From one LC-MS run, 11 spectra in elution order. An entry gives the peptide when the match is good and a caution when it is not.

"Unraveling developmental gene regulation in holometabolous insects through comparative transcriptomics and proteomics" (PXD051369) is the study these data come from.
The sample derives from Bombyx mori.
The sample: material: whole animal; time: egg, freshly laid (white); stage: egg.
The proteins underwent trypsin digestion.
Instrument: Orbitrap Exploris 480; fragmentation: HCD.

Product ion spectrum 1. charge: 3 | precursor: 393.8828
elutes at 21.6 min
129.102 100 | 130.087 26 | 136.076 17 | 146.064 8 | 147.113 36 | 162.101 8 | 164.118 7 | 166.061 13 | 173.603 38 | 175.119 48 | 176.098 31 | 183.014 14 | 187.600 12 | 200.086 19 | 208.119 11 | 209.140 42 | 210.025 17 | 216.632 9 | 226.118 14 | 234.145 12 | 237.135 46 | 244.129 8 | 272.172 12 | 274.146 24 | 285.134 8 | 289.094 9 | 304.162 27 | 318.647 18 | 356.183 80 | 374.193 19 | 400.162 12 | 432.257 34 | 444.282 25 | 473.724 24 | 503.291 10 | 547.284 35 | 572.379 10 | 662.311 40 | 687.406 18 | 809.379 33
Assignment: no peptide assigned

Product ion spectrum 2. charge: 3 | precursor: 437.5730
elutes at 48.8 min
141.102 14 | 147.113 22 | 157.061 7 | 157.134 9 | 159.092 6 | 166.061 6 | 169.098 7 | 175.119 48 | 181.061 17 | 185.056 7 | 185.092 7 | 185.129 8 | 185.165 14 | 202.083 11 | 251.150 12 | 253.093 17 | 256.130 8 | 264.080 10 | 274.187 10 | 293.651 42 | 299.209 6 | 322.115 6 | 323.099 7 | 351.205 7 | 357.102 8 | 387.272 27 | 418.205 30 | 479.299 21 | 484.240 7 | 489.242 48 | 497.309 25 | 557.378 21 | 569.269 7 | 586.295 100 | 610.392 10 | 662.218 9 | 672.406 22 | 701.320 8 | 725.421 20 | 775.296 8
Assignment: KLGPTLDPANER, near certain, 99%
Monoisotopic mass: 1309.6990 Da | Order not fixed by the main ion series: K1-G3, P4-T5, N10-E11
Ions assigned: b3-H2O^2 at 141.102; int PA at 169.098; y1 at 175.119; int GPT at 256.130; y5^2 at 293.651; b3 at 299.209; y3 at 418.205; b5-H2O at 479.299; y4 at 489.242; b5 at 497.309; y5-NH3 at 569.269; y5 at 586.295; b6 at 610.392; y6 at 701.320; b7 at 725.421

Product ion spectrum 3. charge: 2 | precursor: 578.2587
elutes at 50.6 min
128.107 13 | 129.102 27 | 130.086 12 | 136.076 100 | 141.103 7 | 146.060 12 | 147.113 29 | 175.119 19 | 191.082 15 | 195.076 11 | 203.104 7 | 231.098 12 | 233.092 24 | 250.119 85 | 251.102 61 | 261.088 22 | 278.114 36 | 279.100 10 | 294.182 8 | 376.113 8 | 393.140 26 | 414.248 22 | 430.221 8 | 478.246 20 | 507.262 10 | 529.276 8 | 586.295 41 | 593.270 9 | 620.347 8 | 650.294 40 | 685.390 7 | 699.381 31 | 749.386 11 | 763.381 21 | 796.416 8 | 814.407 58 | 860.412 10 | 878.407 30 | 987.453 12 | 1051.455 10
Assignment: NYDLGN[Deamidated]GVM[Oxidation]R, near certain, 99%
Monoisotopic mass: 1154.5026 Da | Order not fixed by the main ion series: N1-Y2, G7-M9
Ions assigned: imm(Y) at 136.076; y1 at 175.119; a2 at 250.119; int YD-CO at 251.102; b2-NH3 at 261.088; b2 at 278.114; int YD at 279.100; b3-NH3 at 376.113; b3 at 393.140; y4-CH4SO at 414.248; y4 at 478.246; y5-CH4SO at 529.276; y6-CH4SO at 586.295; y5 at 593.270; y6 at 650.294; y7-CH4SO at 699.381; y7 at 763.381; y8-CH4SO at 814.407; y8 at 878.407

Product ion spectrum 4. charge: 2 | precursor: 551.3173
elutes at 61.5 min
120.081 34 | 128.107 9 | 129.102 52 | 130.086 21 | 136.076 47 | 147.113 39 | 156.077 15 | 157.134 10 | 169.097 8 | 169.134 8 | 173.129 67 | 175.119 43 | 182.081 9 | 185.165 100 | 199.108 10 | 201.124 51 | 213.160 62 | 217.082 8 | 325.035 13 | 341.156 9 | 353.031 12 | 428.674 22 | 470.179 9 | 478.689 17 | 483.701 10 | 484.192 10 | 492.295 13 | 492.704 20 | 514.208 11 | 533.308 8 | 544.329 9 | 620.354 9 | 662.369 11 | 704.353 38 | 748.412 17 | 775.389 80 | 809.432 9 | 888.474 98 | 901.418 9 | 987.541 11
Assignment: IVIAC[Carbamidomethyl]QQLR isolated at M+1, near certain, 99%
Monoisotopic mass: 1099.6172 Da | Order not fixed by the main ion series: C5-L8
Ions assigned: y1 at 175.119; a2 at 185.165; b2 at 213.160; y5 at 704.353; y6 at 775.389; y7 at 888.474; y8 at 987.541

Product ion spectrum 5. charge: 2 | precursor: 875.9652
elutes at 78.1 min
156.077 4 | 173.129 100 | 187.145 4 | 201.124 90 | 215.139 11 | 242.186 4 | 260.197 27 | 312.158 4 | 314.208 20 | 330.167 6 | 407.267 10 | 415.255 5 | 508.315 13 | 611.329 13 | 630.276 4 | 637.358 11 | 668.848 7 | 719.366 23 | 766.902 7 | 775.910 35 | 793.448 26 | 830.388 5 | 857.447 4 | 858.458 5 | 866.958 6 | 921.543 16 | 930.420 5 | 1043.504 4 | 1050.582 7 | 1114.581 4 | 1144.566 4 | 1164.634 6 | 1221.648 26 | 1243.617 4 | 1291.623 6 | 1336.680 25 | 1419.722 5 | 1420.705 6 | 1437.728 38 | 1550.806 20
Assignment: TVLTDGNEKGVETFLK, likely, 75%
Ions assigned: a2 at 173.129; int LT-CO at 187.145; b2 at 201.124; int LT at 215.139; y2-H2O at 242.186; y2 at 260.197; int LTD-H2O at 312.158; b3 at 314.208; int LTD at 330.167; y3 at 407.267; b4 at 415.255; y4 at 508.315; y11^2 at 611.329; y5 at 637.358; y12^2 at 668.848; y13^2 at 719.366; y14-H2O^2 at 766.902; y14^2 at 775.910; y7 at 793.448; b8 at 830.388; parent-H2O^2 at 866.958; y8 at 921.543; y9 at 1050.582; b11 at 1114.581; y10 at 1164.634; y11 at 1221.648; b12 at 1243.617; y12 at 1336.680; y13-H2O at 1419.722; y13-NH3 at 1420.705; y13 at 1437.728; y14 at 1550.806

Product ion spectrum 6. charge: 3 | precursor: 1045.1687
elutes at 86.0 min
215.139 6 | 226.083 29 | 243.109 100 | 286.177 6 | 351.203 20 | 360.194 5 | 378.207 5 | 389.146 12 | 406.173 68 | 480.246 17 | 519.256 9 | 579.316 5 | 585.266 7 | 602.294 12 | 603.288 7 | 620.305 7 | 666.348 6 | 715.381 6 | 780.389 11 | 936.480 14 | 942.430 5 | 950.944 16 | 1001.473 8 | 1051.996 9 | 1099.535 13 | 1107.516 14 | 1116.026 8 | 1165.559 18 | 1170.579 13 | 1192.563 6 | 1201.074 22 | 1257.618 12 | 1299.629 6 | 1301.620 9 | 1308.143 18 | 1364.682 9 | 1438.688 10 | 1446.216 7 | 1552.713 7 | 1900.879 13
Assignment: none found

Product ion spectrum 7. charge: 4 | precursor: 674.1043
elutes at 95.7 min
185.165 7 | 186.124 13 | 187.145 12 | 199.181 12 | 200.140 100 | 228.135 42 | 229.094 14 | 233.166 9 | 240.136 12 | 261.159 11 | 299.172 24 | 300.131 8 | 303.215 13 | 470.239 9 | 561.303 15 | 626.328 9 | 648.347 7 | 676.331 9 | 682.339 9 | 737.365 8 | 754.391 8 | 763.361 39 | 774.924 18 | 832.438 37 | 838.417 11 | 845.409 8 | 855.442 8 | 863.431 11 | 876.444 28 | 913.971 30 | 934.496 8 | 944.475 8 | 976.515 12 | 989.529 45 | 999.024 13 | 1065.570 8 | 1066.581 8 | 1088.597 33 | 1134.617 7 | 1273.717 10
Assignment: NIAVNNAGLYNGFAK[Carboxymethyl]VLISDEEKR, likely, 70%
Ions assigned: a2 at 200.140; b2 at 228.135; int NN at 229.094; b3 at 299.172; int NNA at 300.131; y2 at 303.215; y4 at 561.303; b6 at 626.328; y5 at 676.331; b8-NH3 at 737.365; b8 at 754.391; y6 at 763.361; y14^2 at 832.438; y7 at 876.444; y15^2 at 913.971; y8 at 989.529; y17^2 at 999.024; y9 at 1088.597

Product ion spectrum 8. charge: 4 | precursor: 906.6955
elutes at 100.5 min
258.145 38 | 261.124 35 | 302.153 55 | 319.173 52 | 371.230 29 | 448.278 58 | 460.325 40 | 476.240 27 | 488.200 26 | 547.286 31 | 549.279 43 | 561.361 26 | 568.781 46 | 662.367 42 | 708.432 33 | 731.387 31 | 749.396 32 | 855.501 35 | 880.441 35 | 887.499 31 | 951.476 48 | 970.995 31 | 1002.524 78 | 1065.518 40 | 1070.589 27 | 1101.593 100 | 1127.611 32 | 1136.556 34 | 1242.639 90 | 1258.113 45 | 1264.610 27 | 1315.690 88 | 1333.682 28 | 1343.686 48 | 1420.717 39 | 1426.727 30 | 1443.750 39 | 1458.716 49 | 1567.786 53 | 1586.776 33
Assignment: VMALETTVTYPTSSDSPYIFSGEAC[Carbamidomethyl]LDLDK[Carbamidomethyl]KK, long shot, 20%; or VMALETTVTYPTSSDSPYIFSGEAC[Carbamidomethyl]LDLDKK[Carbamidomethyl]K, long shot, 15%
Ions assigned (first sequence): b3 at 302.153; y3 at 460.325; int PTSSD at 488.200; y16^2 at 970.995; y22^2 at 1258.113; y11 at 1333.682; y12 at 1420.717; y13 at 1567.786

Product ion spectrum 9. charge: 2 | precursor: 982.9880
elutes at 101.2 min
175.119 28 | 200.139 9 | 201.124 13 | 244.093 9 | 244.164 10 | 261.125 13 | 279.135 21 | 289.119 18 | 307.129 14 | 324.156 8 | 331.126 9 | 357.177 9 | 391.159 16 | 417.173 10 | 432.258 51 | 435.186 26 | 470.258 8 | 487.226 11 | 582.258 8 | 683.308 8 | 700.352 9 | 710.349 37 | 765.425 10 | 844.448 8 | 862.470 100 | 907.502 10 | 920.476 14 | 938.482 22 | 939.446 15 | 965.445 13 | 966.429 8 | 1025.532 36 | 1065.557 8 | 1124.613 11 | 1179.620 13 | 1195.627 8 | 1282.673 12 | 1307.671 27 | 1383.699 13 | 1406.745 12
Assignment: [Acetyl]-TYQFTSAVYPPYGTSIK, very likely, 85%
Monoisotopic mass: 1963.9567 Da | Order not fixed by the main ion series: T1-Y2, P11-K17
Ions assigned: int SI at 201.124; int YP at 261.125; a2 at 279.135; b2-H2O at 289.119; b2 at 307.129; b3-H2O at 417.173; b3 at 435.186; b4 at 582.258; b5 at 683.308; y7 at 765.425; y8-H2O at 844.448; y8 at 862.470; y9 at 1025.532; y10 at 1124.613; y11 at 1195.627; y12 at 1282.673; y13 at 1383.699

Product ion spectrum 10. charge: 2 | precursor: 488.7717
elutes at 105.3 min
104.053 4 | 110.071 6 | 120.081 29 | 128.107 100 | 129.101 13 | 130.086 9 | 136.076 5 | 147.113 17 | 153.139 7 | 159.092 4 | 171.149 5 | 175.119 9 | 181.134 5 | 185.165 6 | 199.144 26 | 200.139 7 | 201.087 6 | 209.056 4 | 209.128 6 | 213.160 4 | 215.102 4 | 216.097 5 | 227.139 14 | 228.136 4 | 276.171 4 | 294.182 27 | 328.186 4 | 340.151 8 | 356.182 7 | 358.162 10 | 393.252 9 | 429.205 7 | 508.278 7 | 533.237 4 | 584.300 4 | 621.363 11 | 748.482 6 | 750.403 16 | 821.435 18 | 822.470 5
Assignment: [Acetyl]-LAELDVFK, very likely, 85%
Monoisotopic mass: 975.5277 Da | Order not fixed by the main ion series: none
Ions assigned: imm(F) at 120.081; a1 at 128.107; y1-H2O at 129.101; y1-NH3 at 130.086; y1 at 147.113; a2 at 199.144; int AE at 201.087; b2-H2O at 209.128; int DV at 215.102; b2 at 227.139; y2-H2O at 276.171; y2 at 294.182; a3 at 328.186; int ELD-H2O at 340.151; b3 at 356.182; int ELD at 358.162; y3 at 393.252; y4 at 508.278; b5 at 584.300; y5 at 621.363; y6 at 750.403; y7 at 821.435

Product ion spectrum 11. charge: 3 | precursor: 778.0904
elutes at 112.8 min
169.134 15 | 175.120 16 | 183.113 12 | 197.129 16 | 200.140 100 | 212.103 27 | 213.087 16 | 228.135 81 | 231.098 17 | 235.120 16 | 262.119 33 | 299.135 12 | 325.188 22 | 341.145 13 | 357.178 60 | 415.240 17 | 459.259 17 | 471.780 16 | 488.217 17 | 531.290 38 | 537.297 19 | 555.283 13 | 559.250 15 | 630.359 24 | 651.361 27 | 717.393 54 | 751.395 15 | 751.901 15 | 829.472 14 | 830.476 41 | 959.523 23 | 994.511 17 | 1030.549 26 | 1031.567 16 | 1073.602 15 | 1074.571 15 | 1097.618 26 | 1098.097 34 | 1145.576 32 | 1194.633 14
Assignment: HPIRPLDLMLDAELSVGELGR isolated at M+1, near certain, 99%
Monoisotopic mass: 2330.2417 Da | Order not fixed by the main ion series: I3-D7, G17-G20
Ions assigned: y1 at 175.120; b2 at 235.120; int GELG at 357.178; b7^2 at 415.240; b8^2 at 471.780; y5 at 531.290; b9^2 at 537.297; y6 at 630.359; b11^2 at 651.361; y7 at 717.393; b13^2 at 751.395; y14^2 at 751.901; b7 at 829.472; y8 at 830.476; y9 at 959.523; y10 at 1030.549; b9 at 1073.602; y20^2 at 1097.618; y11 at 1145.576